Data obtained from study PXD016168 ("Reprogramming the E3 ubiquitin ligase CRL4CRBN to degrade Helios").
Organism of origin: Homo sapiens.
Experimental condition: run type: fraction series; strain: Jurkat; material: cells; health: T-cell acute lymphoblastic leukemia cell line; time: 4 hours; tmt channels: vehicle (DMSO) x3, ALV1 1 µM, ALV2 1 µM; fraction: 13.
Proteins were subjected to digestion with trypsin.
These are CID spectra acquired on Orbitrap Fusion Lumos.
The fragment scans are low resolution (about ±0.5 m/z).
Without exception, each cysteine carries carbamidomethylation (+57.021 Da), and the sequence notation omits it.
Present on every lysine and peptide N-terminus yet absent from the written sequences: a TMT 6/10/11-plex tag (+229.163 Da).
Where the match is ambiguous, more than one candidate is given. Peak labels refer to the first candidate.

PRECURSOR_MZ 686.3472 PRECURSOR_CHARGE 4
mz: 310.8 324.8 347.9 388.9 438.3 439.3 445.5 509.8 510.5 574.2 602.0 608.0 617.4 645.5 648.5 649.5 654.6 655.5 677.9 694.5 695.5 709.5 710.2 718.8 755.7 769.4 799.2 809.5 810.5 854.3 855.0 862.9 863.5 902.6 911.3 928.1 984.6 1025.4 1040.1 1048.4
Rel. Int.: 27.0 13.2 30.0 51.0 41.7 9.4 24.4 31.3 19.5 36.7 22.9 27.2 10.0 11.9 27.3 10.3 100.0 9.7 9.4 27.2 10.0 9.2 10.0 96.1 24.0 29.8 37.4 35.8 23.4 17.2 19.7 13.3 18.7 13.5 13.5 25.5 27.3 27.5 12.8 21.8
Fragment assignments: y6 at 694.5, y6^2 at 347.9, y7 +D at 809.5, y12^2 at 654.6, y14^2 +SD at 755.7, y15^2 +S at 799.2, y16^2 +Q at 862.9, y19^2 +QLE at 1048.4, y21^3 +PL at 769.4, b2 +AH at 438.3, b4 +PL at 648.5, b4^2 at 324.8, b5^2 +Q at 388.9, b6^2 +L at 445.5, b7^2 +E at 509.8, b8^2 +Q at 574.2, b9^2 +S at 617.4, b11^2 +SD at 718.8, b15^2 at 911.3, b17^2 +ID at 1025.4, b11-18^2 at 709.5, b2 M+1 at 439.3, b4 M+1 at 649.5, y6 M+1 at 695.5
Best hit: AHPLQLEQSSDPSNSIDGPDHLR (0.99)
Mods: only the fixed ones | Elemental formula: C113[13C]4H185N34[15N]O41 | Matched intensity: 71% | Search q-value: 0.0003 | Protein match: Trafficking protein particle complex subunit 8 (TRAPPC8, Q9Y2L5) | Protein positions: 297-319 | Taxon: Homo sapiens | Measured neutral mass: 2741.360 Da | Order not shown by the fragments: A1-H2, P3-L4, S10-D11, P12-S15, G18-R23